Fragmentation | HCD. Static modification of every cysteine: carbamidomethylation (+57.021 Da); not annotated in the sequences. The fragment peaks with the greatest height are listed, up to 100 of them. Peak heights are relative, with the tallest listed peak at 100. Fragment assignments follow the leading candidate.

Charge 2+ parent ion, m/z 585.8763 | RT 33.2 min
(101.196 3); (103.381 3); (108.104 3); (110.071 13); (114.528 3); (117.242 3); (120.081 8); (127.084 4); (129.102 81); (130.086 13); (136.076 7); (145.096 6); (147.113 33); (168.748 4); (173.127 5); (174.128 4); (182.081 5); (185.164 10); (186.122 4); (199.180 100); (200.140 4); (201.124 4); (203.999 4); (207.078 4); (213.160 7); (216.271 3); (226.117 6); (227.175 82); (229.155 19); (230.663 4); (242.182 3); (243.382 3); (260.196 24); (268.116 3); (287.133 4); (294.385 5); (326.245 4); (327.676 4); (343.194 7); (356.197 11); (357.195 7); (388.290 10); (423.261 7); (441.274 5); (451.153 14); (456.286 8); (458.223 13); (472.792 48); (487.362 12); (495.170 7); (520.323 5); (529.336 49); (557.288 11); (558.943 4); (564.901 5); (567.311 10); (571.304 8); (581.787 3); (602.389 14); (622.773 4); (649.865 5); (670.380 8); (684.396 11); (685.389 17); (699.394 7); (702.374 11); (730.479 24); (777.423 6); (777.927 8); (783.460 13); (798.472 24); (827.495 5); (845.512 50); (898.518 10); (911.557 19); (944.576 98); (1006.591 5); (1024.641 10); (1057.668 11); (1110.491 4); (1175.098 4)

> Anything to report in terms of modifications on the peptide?
No reportable modification.

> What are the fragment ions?
129.10: y1-H2O, 130.09: y1-NH3, 147.11: y1, 185.16: LV-CO internal, 199.18: a2, 213.16: LV internal, 227.18: b2, 260.20: y2, 326.25: b3, 388.29: y3, 423.26: y7^2, 441.27: b4, 456.29: b8^2, 458.22: VDKD internal, 472.79: y8^2, 487.36: y4, 520.32: y9-H2O^2, 529.34: y9^2, 602.39: y5, 684.40: b6, 730.48: y6, 783.46: b7, 827.50: y7-H2O, 845.51: y7, 911.56: b8, 944.58: y8, 1024.64: b9, 1057.67: y9

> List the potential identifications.
ILVDKDVKIK [99%]